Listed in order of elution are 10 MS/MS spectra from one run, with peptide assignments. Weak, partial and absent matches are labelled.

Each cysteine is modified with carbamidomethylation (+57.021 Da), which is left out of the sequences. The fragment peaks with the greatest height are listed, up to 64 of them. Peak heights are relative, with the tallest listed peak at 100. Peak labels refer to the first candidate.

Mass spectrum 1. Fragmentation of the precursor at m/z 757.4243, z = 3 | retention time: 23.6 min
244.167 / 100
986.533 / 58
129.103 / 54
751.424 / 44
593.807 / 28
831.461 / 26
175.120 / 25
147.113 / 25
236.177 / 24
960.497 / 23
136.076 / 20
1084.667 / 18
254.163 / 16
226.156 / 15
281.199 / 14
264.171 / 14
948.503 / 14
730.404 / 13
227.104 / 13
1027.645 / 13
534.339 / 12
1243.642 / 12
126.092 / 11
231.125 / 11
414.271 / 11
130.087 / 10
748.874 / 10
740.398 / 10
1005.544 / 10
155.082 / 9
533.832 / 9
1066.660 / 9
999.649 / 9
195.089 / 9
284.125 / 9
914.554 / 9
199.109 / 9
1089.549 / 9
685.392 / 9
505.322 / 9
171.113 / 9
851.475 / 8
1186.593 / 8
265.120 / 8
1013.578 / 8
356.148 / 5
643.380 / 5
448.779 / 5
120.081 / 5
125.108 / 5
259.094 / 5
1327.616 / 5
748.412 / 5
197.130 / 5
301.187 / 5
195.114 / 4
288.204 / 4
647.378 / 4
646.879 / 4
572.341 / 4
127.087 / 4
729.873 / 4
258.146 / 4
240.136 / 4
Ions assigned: y1 +K (147.113) | y2 +P (244.167) | y4 +GL (414.271) | y6 +SA (572.341) | y7 +A (643.380) | y8 +S (730.404) | y9 +T (831.461) | y10 +E (960.497) | y11 +E (1089.549) | y12 +P (1186.593) | y12^2 (593.807) | y20^2 (986.533) | b1 +(+42.01)-K (171.113) | b8 (914.554) | b9 +L (1027.645) | b10 +G (1084.667) | y1-H2O (129.103) | y1-NH3 (130.087) | y2-H2O (226.156) | b2-H2O (281.199) | b8-H2O^2 (448.779) | b9-H2O^2 (505.322) | b10-H2O (1066.660) | b10-H2O^2 (533.832) | b12-H2O^2 (646.879) | b12-NH3^2 (647.378) | b19-H2O^2 (948.503) | b20-NH3^2 (1005.544) | a9 (999.649) | p-H2O^3 (751.424) | internal GP-CO (127.087) | internal GP (155.082) | internal PP (195.114) | internal PE-CO (199.109) | internal PE (227.104) | internal PR (254.163) | internal EE (259.094) | internal GPE (284.125) | internal PEE (356.148)
Peptide: (+42.01)-KKPRPPPALGPEETSASAGLPK
Certainty: fairly high
Could also be: nothing close
Modified residues: acetylation on the N-terminus; Chemical formula: C101H168N28O31; Calculated monoisotopic mass: 2269.2430 Da; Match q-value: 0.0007; Species: Homo sapiens; Order taken from the database: P3-A8, S17-A18, G19-L20

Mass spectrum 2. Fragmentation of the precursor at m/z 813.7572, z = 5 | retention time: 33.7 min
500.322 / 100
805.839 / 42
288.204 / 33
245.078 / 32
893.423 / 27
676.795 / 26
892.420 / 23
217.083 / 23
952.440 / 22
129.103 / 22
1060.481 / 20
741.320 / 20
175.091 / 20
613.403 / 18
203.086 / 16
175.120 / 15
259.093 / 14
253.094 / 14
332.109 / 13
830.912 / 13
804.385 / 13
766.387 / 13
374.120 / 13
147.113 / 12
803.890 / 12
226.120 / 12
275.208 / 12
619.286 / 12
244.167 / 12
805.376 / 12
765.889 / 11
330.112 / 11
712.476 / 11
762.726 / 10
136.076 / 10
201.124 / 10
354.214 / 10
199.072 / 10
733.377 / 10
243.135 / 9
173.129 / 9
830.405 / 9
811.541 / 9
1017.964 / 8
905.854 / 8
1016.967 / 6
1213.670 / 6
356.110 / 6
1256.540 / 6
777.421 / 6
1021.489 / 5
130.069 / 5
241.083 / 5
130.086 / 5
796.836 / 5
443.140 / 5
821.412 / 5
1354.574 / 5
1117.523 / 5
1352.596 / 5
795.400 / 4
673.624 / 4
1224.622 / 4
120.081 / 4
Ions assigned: y1 +K (147.113) | y2 +K (275.208) | y4 +PQ (500.322) | y5 +I (613.403) | y6 +V (712.476) | y7 +V (811.541) | y11 (1213.670) | y14^2 +DDS (765.889) | y15^2 +E (830.405) | y17^2 +DE (952.440) | y18^2 +E (1016.967) | y19^2 +S (1060.481) | b2 +MA (203.086) | y1-H2O (129.103) | y1-NH3 (130.086) | y15-H2O^2 (821.412) | b7-H2O (733.377) | a2 (175.091) | internal EDS (332.109) | internal PQK (354.214) | internal EED-H2O (356.110) | internal EED (374.120) | y14^2 13C (766.387) | y15^2 13C (830.912)
Peptide: MAPPPKEVEEDSEDEEMSEDEEDDSSGEEVVIPQKK selected as M+2
Certainty: fairly high
Could also be: nothing close
Modified residues: none; Chemical formula: C166H260N40O74S2; Calculated monoisotopic mass: 4061.7253 Da; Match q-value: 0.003; Species: Homo sapiens; Order taken from the database: M1-A2, P3-M17, D20-E21, D23-S25, S26-E29, P33-Q34

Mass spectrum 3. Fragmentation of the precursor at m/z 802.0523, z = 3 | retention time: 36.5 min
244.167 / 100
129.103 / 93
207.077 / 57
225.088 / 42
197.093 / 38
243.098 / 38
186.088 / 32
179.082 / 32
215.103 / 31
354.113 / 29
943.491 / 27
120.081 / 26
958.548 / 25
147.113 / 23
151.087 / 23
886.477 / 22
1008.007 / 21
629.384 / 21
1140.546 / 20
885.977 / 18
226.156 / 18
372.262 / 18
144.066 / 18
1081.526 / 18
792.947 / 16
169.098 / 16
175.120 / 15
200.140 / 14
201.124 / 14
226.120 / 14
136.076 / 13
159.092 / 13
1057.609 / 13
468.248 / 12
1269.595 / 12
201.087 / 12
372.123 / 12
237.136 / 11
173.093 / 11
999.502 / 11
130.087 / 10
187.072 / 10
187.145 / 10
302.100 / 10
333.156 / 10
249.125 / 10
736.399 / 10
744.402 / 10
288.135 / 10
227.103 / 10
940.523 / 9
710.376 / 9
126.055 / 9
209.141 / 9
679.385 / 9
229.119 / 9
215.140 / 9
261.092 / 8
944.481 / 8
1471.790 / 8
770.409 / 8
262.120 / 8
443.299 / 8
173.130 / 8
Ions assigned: y1 +K (147.113) | y2 +P (244.167) | y3 +K (372.262) | y4 +A (443.299) | y5 +W (629.384) | y6 +D (744.402) | y8 +TL (958.548) | y9 +V (1057.609) | y13 (1471.790) | y13^2 (736.399) | y14^2 +I (792.947) | y16^2 +GE (885.977) | y17^2 +D (943.491) | y18^2 +E (1008.007) | y19^2 +M(+15.99) (1081.526) | b2 +(+42.01)-EA (243.098) | y1-H2O (129.103) | y1-NH3 (130.087) | y2-H2O (226.156) | y8-H2O (940.523) | y18-NH3^2 (999.502) | b2-H2O (225.088) | b3-H2O (372.123) | a1 (144.066) | a2 (215.103) | internal VT-CO (173.130) | internal GE (187.072) | internal TL-CO (187.145) | internal AK (200.140) | internal VT (201.124) | internal TL (215.140) | internal ID (229.119) | internal EDG (302.100) | W immonium (159.092) | y16^2 13C (886.477)
Peptide: (+42.01)-EAM(+15.99)EDGEIDGNKVTLDWAKPK
Certainty: medium
Could also be: nothing close

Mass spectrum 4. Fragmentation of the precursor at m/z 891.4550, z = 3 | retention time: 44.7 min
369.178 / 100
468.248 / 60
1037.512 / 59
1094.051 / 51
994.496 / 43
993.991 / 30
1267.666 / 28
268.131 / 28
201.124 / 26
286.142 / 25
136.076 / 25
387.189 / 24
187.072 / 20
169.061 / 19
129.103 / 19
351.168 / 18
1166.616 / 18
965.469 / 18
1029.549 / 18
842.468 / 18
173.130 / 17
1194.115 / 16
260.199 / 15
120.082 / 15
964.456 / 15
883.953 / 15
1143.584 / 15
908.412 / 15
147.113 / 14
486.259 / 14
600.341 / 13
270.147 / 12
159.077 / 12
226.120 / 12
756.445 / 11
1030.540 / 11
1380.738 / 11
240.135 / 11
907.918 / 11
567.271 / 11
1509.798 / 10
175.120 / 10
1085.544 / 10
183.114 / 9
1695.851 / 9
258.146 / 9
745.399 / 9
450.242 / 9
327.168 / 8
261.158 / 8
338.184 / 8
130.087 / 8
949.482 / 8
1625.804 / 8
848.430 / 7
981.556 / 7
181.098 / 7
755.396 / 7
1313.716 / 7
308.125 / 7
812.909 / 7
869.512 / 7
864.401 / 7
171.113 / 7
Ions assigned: y1 +K (147.113) | y2 +I (260.199) | y5 +PQD (600.341) | y6 +R (756.445) | y7 +I (869.512) | y8 +C (1029.549) | y9 +H (1166.616) | y10 +T (1267.666) | y11 +I (1380.738) | y12 +E (1509.798) | y12^2 (755.396) | y13^2 +D (812.909) | y14 +A (1695.851) | y14^2 (848.430) | y15^2 +A (883.953) | y16^2 +Y (965.469) | y17^2 +G (993.991) | y18^2 +S (1037.512) | y19^2 +L (1094.051) | y20^2 +V (1143.584) | y21^2 +T (1194.115) | b2 +(+42.01)-GS (187.072) | b3 +V (286.142) | b4 +T (387.189) | b5 +V (486.259) | b20^2 (1085.544) | y1-H2O (129.103) | y1-NH3 (130.087) | b2-H2O (169.061) | b3-H2O (268.131) | b4-H2O (369.178) | b5-H2O (468.248) | b11-H2O (1030.540) | b16-H2O (1625.804) | a2 (159.077) | a3 (258.146) | internal VT-CO (173.130) | internal VT-H2O (183.114) | internal VT (201.124) | internal PQ (226.120) | internal SGY (308.125) | Y immonium (136.076) | y17^2 13C (994.496)
Peptide: (+42.01)-GSVTVLSGYAADEITHCIRPQDIK
Certainty: fairly high
Could also be: nothing close
Modified residues: acetylation on the N-terminus; Chemical formula: C115H186N32O39S; Calculated monoisotopic mass: 2671.3276 Da; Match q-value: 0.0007; Species: Homo sapiens; Order taken from the database: G1-S2, Q21-D22

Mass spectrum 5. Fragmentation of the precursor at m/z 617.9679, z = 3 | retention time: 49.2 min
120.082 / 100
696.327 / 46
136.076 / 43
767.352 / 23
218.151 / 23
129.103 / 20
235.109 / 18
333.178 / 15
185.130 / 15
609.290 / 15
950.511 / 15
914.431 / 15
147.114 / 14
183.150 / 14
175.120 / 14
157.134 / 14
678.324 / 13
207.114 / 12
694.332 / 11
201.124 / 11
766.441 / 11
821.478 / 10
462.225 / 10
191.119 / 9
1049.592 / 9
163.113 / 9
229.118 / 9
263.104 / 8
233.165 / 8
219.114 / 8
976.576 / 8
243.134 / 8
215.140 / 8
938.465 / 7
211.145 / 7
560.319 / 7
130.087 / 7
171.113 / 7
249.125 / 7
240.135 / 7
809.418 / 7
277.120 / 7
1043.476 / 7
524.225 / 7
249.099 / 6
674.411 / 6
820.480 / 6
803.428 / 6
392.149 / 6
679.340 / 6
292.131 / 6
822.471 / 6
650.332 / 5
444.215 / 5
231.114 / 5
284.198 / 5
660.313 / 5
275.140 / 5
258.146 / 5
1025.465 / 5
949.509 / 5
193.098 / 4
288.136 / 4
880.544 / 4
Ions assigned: y1 +K (147.114) | y2 +A (218.151) | y3 +D (333.178) | y4 +E (462.225) | y5 +F (609.290) | y8 +FAS (914.431) | y9 +E (1043.476) | b2 +(+42.01)-SK (258.146) | b5^2 +GYA (275.140) | b7 +FI (809.418) | b8 +E (938.465) | y1-H2O (129.103) | y1-NH3 (130.087) | y2-NH3 (201.124) | y4-H2O (444.215) | y9-H2O (1025.465) | b2-H2O (240.135) | b6-H2O (678.324) | internal AF-CO (191.119) | internal YA-CO (207.114) | internal IE-CO (215.140) | internal AF (219.114) | internal YA (235.109) | internal IE (243.134) | internal EF-CO (249.125) | internal EF (277.120) | internal GYA (292.131) | internal FED (392.149) | F immonium (120.082) | Y immonium (136.076)
Peptide: (+42.01)-SKGYAFIEFASFEDAK
Certainty: fairly high
Could also be: nothing close
Modified residues: acetylation on the N-terminus; Chemical formula: C87H122N18O27; Calculated monoisotopic mass: 1850.8727 Da; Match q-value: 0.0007; Species: Homo sapiens; Order taken from the database: S1-K2, G3-A5, F6-I7, F9-S11

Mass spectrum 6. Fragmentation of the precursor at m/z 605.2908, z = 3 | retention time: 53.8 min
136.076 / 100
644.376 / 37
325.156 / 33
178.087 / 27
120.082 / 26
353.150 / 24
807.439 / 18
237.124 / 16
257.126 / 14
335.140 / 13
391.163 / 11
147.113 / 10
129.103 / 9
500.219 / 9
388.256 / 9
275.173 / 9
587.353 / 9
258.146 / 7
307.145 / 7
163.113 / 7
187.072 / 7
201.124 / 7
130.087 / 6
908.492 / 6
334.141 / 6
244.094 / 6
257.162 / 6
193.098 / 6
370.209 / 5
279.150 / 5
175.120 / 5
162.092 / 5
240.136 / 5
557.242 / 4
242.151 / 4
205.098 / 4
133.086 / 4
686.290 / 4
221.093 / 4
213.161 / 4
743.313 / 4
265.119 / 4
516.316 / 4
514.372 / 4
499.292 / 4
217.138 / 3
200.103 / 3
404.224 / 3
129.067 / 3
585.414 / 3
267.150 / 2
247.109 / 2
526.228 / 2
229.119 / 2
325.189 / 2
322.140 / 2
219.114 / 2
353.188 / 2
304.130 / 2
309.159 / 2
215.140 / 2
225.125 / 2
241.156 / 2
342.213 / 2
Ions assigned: y1 +K (147.113) | y2 +Q (275.173) | y3 +L (388.256) | y4 +Q (516.316) | y5 +A (587.353) | y6 +G (644.376) | y7 +Y (807.439) | y7^2 (404.224) | y8 +T (908.492) | b2 +(+42.01)-YF (353.150) | b3 +F (500.219) | b4 +G (557.242) | b5 +E (686.290) | b6 +G (743.313) | y1-H2O (129.103) | y1-NH3 (130.087) | y2-H2O (257.162) | y2-NH3 (258.146) | y4-NH3 (499.292) | b2-H2O (335.140) | a1 (178.087) | a2 (325.156) | internal GA (129.067) | internal GE (187.072) | internal GY-CO (193.098) | internal AQ (200.103) | internal FG (205.098) | internal GY (221.093) | internal YT-CO (237.124) | internal QL (242.151) | internal GEG (244.094) | internal YT-H2O (247.109) | internal GAQ (257.126) | internal YT (265.119) | internal GYT-H2O (304.130) | internal GYT (322.140) | internal FGE (334.141) | internal QLQ (370.209) | internal FGEG (391.163) | F immonium (120.082) | Y immonium (136.076)
Peptide: (+42.01)-YFFGEGYTYGAQLQK
Certainty: fairly high
Could also be: nothing close
Modified residues: acetylation on the N-terminus; Chemical formula: C87H116N18O25; Calculated monoisotopic mass: 1812.8359 Da; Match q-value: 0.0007; Species: Homo sapiens; Order taken from the database: Y1-F2

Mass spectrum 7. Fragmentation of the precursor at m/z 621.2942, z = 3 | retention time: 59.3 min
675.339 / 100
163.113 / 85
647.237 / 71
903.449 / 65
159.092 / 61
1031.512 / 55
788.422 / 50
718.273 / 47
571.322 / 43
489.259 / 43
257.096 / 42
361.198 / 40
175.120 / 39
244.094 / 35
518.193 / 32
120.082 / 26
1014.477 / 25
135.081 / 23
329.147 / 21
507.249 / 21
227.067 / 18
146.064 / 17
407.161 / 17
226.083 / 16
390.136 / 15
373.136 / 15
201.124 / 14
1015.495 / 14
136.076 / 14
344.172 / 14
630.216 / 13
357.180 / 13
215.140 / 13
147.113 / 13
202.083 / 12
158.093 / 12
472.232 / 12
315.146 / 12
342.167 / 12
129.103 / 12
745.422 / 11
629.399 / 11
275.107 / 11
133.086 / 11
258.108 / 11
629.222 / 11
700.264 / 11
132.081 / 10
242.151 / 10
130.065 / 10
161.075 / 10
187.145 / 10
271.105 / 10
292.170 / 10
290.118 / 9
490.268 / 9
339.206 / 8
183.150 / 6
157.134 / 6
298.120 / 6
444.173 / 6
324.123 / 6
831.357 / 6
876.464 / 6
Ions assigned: y1 +R (175.120) | y2 +W (361.198) | y3 +Q (489.259) | y4 +W (675.339) | y5 +L (788.422) | y6 +D (903.449) | y7 +Q (1031.512) | b2 +(+26.02)-M(+15.99)T (275.107) | b3 +D (390.136) | b4 +Q (518.193) | b5 +E (647.237) | b6 +A (718.273) | b7 +I (831.357) | y1-NH3 (158.093) | y2-NH3 (344.172) | y3-NH3 (472.232) | y7-NH3 (1014.477) | y7-H2O^2 (507.249) | b2-H2O (257.096) | b5-H2O (629.222) | b5-NH3 (630.216) | b6-H2O (700.264) | a1 (146.064) | internal IQ (242.151) | internal DQ (244.094) | internal QE (258.108) | internal WQ (315.146) | internal QEA (329.147) | internal IQD (357.180) | internal DQE (373.136) | internal DQEA (444.173) | W immonium (159.092)
Peptide: (+26.02)-M(+15.99)TDQEAIQDLWQWR
Certainty: fairly high
Could also be: nothing close
Modified residues: an acetaldehyde adduct on the N-terminus and oxidation on M1; Calculated monoisotopic mass: 1860.8465 Da; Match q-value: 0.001; Species: Homo sapiens; Order taken from the database: M1-T2

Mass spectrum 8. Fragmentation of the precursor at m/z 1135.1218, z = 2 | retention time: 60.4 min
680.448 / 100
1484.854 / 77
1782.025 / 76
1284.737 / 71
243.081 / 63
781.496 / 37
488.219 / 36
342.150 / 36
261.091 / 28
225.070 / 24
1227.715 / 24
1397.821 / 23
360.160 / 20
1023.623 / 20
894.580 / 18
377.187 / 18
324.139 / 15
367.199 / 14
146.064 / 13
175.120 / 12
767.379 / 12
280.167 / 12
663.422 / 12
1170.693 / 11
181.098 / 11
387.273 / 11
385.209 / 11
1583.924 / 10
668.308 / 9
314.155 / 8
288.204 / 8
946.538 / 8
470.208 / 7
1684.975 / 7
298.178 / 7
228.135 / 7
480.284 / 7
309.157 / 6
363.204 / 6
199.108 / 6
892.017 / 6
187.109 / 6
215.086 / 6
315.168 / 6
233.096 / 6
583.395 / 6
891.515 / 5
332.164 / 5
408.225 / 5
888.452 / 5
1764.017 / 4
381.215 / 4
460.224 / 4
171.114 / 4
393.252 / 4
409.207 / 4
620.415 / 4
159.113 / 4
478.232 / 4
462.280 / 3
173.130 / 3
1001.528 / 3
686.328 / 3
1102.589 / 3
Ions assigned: y1 +R (175.120) | y2 +L (288.204) | y3 +V (387.273) | y5 +PV (583.395) | y6 +P (680.448) | y7 +T (781.496) | y8 +I (894.580) | y9 +E (1023.623) | y10 +F (1170.693) | y11 +G (1227.715) | y12 +G (1284.737) | y13 +L (1397.821) | y14 +S (1484.854) | y15 +V (1583.924) | y16 +T (1684.975) | y17 +P (1782.025) | y17^2 (891.515) | b2 +(+42.01)-MS (261.091) | b3 +V (360.160) | b4 +Q (488.219) | b6 +PT (686.328) | y6-NH3 (663.422) | y17-H2O (1764.017) | y18-H2O^2 (946.538) | b2-H2O (243.081) | b3-H2O (342.150) | b4-H2O (470.208) | b6-H2O (668.308) | b7-H2O (767.379) | a1 (146.064) | a2 (233.096) | a3 (332.164) | a4 (460.224) | internal SV-CO (159.113) | internal LG (171.114) | internal PT-H2O (181.098) | internal SV (187.109) | internal PT (199.108) | internal VQ (228.135) | internal PTV-H2O (280.167) | internal PTV (298.178) | internal SVQ (315.168) | internal PTVS (385.209) | internal PPVV (393.252) | y17^2 13C (892.017)
Peptide: (+42.01)-MSVQPTVSLGGFEITPPVVLR
Certainty: fairly high
Could also be: nothing close
Modified residues: acetylation on the N-terminus; Chemical formula: C103H169N25O30S; Calculated monoisotopic mass: 2268.2188 Da; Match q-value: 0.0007; Species: Homo sapiens; Order taken from the database: M1-S2, P17-V18

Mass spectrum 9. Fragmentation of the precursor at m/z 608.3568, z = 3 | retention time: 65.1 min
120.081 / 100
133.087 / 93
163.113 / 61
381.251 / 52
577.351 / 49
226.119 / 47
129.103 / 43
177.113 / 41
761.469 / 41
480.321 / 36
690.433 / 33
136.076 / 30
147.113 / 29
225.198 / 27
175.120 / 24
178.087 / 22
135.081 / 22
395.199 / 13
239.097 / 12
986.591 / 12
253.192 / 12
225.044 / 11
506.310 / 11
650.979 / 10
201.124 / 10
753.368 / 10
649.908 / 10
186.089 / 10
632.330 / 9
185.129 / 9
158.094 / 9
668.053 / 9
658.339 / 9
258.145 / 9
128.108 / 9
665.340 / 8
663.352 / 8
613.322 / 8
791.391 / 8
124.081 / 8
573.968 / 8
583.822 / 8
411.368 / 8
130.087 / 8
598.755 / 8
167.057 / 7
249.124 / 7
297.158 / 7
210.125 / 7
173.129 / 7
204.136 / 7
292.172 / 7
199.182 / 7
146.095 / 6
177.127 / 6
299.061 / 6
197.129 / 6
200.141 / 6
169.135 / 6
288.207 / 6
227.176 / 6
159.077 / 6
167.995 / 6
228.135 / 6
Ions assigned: y1 +R (175.120) | y2 +L (288.207) | y4 +AF (506.310) | y5 +A (577.351) | y6 +L (690.433) | y7 +A (761.469) | y9 +PQ (986.591) | b2 +(+26.02)-LL (253.192) | b3 +Q (381.251) | b4 +V (480.321) | y1-NH3 (158.094) | a2 (225.198) | internal PQA (297.158) | F immonium (120.081)
Peptide: (+26.02)-LLQVVEEPQALAAFLR
Certainty: fairly high
Could also be: nothing close
Modified residues: an acetaldehyde adduct on the N-terminus; Calculated monoisotopic mass: 1822.0353 Da; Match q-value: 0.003; Species: Homo sapiens; Order taken from the database: L1-L2, V5-E7, P8-Q9, A13-F14

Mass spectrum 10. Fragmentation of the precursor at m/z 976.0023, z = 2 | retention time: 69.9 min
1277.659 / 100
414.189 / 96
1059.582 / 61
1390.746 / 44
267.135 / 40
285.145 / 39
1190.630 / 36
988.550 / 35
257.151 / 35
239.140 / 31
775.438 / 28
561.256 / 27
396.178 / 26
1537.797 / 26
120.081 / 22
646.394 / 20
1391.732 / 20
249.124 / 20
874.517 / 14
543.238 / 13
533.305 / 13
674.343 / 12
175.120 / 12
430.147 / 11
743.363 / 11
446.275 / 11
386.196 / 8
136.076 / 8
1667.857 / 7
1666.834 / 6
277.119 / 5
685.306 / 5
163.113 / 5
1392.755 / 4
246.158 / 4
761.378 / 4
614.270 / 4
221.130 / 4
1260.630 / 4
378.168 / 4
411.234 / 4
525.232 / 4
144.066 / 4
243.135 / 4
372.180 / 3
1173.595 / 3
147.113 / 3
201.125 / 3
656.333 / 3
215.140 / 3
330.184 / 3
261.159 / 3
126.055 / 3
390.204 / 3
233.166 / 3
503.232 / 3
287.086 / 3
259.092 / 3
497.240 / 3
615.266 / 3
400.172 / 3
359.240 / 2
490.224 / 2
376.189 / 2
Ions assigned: y1 +R (175.120) | y2 +A (246.158) | y3 +L (359.240) | y4 +S (446.275) | y5 +S (533.305) | y6 +L (646.394) | y7 +E (775.438) | y9 +NV (988.550) | y10 +A (1059.582) | y11 +M (1190.630) | y12 +S (1277.659) | y13 +L (1390.746) | y14 +F (1537.797) | y15 +E (1666.834) | b2 +(+42.01)-EL (285.145) | b3 +E (414.189) | b4 +F (561.256) | b5 +L (674.343) | b6 +S (761.378) | y11-NH3 (1173.595) | y12-NH3 (1260.630) | b2-H2O (267.135) | b3-H2O (396.178) | b4-H2O (543.238) | b5-H2O (656.333) | b6-H2O (743.363) | a1 (144.066) | a2 (257.151) | a3 (386.196) | internal LS (201.125) | internal LE-CO (215.140) | internal FL-CO (233.166) | internal LE (243.135) | internal EF-CO (249.124) | internal FL (261.159) | internal EF (277.119) | internal LEF (390.204) | F immonium (120.081)
Peptide: (+42.01)-ELEFLSMANVELSSLAR
Certainty: low
Could also be: nothing close

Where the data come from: Species: Homo sapiens. Proteolysis: trypsin. The instrument in this experiment was Q Exactive; ions were fragmented by HCD.